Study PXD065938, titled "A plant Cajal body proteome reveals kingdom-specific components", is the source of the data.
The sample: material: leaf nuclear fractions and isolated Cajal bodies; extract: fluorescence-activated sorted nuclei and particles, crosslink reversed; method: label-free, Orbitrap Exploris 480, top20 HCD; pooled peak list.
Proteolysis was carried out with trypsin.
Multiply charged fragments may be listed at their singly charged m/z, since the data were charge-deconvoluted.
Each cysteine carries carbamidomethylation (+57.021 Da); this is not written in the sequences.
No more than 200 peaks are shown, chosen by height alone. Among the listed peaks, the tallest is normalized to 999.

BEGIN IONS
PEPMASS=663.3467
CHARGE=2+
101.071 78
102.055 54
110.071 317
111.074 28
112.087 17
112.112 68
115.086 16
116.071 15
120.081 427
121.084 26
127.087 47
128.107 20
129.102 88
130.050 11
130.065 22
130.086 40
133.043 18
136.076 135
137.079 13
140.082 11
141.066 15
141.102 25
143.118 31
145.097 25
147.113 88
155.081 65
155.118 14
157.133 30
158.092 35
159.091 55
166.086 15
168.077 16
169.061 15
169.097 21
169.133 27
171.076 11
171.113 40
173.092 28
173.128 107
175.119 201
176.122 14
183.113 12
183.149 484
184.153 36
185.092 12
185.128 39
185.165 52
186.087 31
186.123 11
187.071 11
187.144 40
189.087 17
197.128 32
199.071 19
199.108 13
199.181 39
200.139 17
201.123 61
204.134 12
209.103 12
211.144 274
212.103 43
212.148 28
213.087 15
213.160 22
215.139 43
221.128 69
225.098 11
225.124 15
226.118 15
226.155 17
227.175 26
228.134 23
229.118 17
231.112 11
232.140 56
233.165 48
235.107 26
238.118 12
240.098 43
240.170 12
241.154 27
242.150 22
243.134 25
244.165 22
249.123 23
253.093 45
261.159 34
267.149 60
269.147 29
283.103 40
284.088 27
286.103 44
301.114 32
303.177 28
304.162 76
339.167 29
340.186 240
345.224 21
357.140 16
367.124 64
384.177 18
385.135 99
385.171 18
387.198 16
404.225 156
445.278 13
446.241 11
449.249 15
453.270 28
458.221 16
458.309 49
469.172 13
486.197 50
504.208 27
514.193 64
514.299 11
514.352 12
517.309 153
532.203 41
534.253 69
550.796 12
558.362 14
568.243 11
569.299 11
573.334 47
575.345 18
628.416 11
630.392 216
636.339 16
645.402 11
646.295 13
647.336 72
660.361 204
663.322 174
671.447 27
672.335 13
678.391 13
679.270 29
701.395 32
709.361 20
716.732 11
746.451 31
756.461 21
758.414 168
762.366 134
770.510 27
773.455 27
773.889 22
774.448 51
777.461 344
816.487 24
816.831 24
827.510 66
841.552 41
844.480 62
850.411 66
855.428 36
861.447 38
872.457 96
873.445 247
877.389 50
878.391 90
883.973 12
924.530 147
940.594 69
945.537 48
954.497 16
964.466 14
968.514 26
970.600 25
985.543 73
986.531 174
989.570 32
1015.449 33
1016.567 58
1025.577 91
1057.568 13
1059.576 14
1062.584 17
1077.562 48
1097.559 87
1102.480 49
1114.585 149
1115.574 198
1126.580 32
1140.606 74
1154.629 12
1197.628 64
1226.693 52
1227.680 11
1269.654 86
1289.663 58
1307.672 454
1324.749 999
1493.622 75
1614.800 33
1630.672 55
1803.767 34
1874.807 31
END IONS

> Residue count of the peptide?
Peptide length = 11 residues.

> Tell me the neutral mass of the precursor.
1324.679 Da, found by subtracting 1.00728 from the m/z and multiplying the difference by 2.

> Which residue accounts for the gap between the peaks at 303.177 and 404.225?
The residue matching the gap of 101.048 is threonine (T), residue mass 101.048.

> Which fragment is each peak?
y1 +R 175.119
y2 +Q 303.177
y3 +T 404.225
y4 +I 517.309
y5 +L 630.392
y6 +F 777.461
y7 +F 924.530
y8 +T 1025.577
y9 +D 1140.606
y10 +G 1197.628
b2 +QG 186.087
b3 +D 301.114
y3-NH3 387.198
b2-H2O 168.077
b2-NH3 169.061
b3-H2O 283.103
b3-NH3 284.088
b4-NH3 385.135
b5-NH3 532.203
b6-NH3 679.270
a1 101.071
a2 158.092
imm R-NH3 112.087
imm F 120.081
imm F isotope 121.084
y1 isotope 176.122

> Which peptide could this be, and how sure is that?
1) QGDTFFLITQR (very strong, 99%)